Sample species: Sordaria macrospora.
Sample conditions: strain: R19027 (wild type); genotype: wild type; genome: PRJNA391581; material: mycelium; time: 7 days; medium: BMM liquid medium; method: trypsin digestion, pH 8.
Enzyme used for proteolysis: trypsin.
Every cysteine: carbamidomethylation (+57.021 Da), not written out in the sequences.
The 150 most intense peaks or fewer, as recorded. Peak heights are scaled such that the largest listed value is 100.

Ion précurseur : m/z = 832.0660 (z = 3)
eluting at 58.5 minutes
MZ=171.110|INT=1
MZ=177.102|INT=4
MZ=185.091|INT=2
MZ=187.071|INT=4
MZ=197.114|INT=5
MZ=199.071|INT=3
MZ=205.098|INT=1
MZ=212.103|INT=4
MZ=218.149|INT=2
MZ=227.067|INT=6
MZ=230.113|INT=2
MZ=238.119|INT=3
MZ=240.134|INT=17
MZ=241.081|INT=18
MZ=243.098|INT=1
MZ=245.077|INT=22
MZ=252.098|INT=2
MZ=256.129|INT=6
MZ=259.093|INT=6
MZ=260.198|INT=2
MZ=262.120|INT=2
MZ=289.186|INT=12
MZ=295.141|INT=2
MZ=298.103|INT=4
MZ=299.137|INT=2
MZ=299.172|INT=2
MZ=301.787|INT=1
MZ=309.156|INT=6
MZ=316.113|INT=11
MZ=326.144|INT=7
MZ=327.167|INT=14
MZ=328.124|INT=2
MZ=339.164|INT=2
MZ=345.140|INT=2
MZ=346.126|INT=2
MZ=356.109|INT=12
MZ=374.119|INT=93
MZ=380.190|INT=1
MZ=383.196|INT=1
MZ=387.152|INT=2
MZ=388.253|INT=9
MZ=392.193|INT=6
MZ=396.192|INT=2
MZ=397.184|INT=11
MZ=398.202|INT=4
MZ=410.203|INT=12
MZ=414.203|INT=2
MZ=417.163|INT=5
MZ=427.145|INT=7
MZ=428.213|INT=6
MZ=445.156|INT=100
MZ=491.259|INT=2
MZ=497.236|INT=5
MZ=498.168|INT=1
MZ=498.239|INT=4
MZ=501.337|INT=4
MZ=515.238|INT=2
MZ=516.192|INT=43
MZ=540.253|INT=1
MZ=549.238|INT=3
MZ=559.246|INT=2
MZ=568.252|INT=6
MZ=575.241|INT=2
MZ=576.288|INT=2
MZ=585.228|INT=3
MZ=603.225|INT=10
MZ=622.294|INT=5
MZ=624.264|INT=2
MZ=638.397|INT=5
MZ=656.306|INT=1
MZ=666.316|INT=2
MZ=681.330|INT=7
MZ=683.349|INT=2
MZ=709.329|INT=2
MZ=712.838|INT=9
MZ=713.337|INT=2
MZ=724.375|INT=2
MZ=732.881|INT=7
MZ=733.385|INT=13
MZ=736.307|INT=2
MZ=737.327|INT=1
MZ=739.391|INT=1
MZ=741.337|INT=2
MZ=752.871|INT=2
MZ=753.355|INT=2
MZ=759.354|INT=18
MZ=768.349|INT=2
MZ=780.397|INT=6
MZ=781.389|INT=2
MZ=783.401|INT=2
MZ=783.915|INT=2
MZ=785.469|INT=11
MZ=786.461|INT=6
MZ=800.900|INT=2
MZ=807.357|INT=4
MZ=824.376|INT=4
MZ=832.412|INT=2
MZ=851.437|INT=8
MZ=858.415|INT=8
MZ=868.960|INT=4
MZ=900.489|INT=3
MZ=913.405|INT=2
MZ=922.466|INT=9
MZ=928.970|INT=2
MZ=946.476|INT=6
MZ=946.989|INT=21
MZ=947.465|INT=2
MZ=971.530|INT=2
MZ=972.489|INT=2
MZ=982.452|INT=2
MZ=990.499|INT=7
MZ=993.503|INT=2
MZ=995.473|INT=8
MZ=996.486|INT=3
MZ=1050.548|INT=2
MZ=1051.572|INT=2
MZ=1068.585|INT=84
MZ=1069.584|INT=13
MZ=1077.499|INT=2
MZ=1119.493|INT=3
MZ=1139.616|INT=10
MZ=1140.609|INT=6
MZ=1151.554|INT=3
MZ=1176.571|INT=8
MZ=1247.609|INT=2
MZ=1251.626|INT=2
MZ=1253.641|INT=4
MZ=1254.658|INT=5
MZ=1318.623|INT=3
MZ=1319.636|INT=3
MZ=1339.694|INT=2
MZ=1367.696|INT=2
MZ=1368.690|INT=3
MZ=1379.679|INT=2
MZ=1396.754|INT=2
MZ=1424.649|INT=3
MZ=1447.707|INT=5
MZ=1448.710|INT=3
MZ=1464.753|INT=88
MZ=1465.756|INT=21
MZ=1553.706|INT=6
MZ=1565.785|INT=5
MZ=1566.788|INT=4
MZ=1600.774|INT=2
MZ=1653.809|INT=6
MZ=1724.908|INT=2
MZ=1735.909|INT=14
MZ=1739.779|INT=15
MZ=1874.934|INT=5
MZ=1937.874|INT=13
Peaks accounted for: 218.149 is y2; 289.186 is y3; 388.253 is y4; 501.337 is y5; 638.397 is y6; 785.469 is y7; 900.489 is y8; 971.530 is y9; 1068.585 is y10; 1139.616 is y11; 1367.696 is y13; 1464.753 is y14; 732.881 is y14²⁺; 1565.785 is y15; 783.401 is y15²⁺; 946.476 is y19²⁺; 259.093 is b2; 374.119 is b3; 445.156 is b4; 516.192 is b5; 603.225 is b6; 724.375 is y14-NH3²⁺; 1874.934 is y19-NH3; 241.081 is b2-H2O; 356.109 is b3-H2O; 427.145 is b4-H2O; 346.126 is a3; 417.163 is a4; 185.091 is internal SP; 187.071 is internal DA; 212.103 is internal PN; 227.067 is internal ED-H2O; 230.113 is internal AAS; 238.119 is internal ASP-H2O; 240.134 is internal PAA; 245.077 is internal ED; 256.129 is internal ASP; 298.103 is internal EDA-H2O; 316.113 is internal EDA; 326.144 is internal PNN; 327.167 is internal AASP; 345.140 is internal DAAS; 387.152 is internal EDAA; 397.184 is internal PNNA; 428.213 is internal PAAST; 568.252 is internal PADFH; 681.330 is internal PADFHL; 1069.584 is y10 13C; 1140.609 is y11 13C; 1368.690 is y13 13C; 1465.756 is y14 13C; 1566.788 is y15 13C
Putative peptide: [+42.0106]-SEDAASPAASTPNNAPADFHLVAAK
Conf.: 99%
Formula: C107H164N30O39
Theoretical neutral mass: 2493.1772 Da
Precursor mass error: -0.4 ppm
Cleavages seen: 18 of 24
Protein: eIF-2-alpha kinase activator GCN1 (SMACR_07644, A0A8S8ZWV6)
Residues: 2-26
Protein's organism: Sordaria macrospora
Measured neutral mass: 2493.176 Da
Order not fixed by the main ion series: S1-E2, P7-S10, A24-K25
Probable second peptide in the scan: GFGYYETIAGGSGAGPTWEGTDGVHVHMTNTR, charge 4, m/z 832.13; its peaks: 205.098 is b2; 262.120 is b3; 491.259 is y4; 622.294 is y5; 759.354 is y6; 995.473 is y8; 1553.706 is y14; 1739.779 is y15; 1937.874 is y17